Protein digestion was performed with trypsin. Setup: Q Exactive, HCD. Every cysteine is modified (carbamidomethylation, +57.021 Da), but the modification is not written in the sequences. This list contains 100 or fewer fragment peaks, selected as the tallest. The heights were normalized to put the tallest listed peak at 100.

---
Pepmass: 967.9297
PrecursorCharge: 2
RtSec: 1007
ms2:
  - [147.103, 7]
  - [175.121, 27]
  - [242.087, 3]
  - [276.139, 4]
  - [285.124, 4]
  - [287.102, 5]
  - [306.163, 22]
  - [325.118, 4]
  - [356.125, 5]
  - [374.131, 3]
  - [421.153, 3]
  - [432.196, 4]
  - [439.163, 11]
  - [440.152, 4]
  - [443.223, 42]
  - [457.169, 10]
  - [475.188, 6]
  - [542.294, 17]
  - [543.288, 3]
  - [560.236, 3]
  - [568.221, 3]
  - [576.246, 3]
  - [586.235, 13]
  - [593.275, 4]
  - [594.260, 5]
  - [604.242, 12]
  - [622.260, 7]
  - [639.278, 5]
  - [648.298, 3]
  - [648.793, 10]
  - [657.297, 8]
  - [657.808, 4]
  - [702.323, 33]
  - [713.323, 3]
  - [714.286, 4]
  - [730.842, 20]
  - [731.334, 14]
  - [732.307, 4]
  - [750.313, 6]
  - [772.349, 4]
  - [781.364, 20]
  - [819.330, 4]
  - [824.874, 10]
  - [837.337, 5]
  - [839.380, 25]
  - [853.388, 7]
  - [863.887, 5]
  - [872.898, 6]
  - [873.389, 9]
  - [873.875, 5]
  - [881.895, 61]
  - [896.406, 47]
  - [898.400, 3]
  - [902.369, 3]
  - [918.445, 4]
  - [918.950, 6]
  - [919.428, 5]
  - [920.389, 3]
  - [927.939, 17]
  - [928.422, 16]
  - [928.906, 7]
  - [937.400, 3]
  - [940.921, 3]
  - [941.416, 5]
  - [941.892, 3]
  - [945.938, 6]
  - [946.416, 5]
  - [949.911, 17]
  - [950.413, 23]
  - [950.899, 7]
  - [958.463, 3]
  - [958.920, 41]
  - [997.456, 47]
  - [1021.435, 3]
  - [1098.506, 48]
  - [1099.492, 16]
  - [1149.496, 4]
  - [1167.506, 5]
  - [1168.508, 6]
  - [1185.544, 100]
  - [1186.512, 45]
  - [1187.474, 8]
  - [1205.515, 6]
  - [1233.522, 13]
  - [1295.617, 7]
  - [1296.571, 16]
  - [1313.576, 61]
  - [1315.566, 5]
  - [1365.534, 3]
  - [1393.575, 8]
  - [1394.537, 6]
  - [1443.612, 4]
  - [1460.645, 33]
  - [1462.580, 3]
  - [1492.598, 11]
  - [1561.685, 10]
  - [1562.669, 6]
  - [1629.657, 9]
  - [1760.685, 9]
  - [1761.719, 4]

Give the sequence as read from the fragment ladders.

Precursor record: m/z 967.9297 | charge 2+ | neutral mass 1933.845 Da.

Take water plus a proton (19.018) as the start and read the y series from the C-terminus:
y1 175.121: +156.103 = R
y2 306.163: +131.042 = M
y3 443.223: +137.060 = H
y4 542.294: +99.071 = V
y5 702.323: +160.029 = C(+57.02)
y6 839.380: +137.057 = H
y7 896.406: +57.026 = G
y8 997.456: +101.050 = T
y9 1098.506: +101.050 = T
y10 1185.544: +87.038 = S
Gap from the last y ion to MH+: 749.31 = a gap that this step does not resolve

Series: b; read from: N-terminus; start: a proton (1.007):
b? 287.102: +286.095 = a gap that this step does not resolve
b? 374.131: +87.029 = S
b? 475.188: +101.057 = T
b? 622.260: +147.072 = F
b? 750.313: +128.053 = Q
b? 837.337: +87.024 = S
b? 1233.522: +396.185 = a gap that this step does not resolve

These singly charged ions give only part of the sequence: <gap 286.095>STFQSTTGHCVHMR.

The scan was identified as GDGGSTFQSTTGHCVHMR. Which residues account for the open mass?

GDGG accounts for the 286.095 gap (calc. 286.091).
The whole peptide comes to 1933.816 Da, against 1933.845 measured.

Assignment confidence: near certain
Annotation: y1 175.12, FQ internal 276.14, b4 287.10, y2 306.16, b5-18 356.13, b5 374.13, y3 443.22, b6-18 457.17, b6 475.19, y4 542.29, y10^2 593.28, a7 594.26, b7-18 604.24, b7 622.26, y11-18^2 648.30, y11-17^2 648.79, y11^2 657.30, y5 702.32, y12^2 730.84, b8-18 732.31, b8 750.31, y13-18^2 772.35, y13^2 781.36, b9-18 819.33, y14^2 824.87, b9 837.34, y6 839.38, y15^2 853.39, y16-18^2 872.90, y16-17^2 873.39, y16^2 881.90, y7 896.41, b10-18 920.39, p-18^2 958.92, y8 997.46, b11-18 1021.44, y9 1098.51, y10-18 1167.51, y10-17 1168.51, y10 1185.54, b13 1233.52, y11-17 1296.57, y11 1313.58, b14 1393.58, y12-17 1443.61, y12 1460.65, b15 1492.60, y13 1561.69, b16 1629.66, b17 1760.69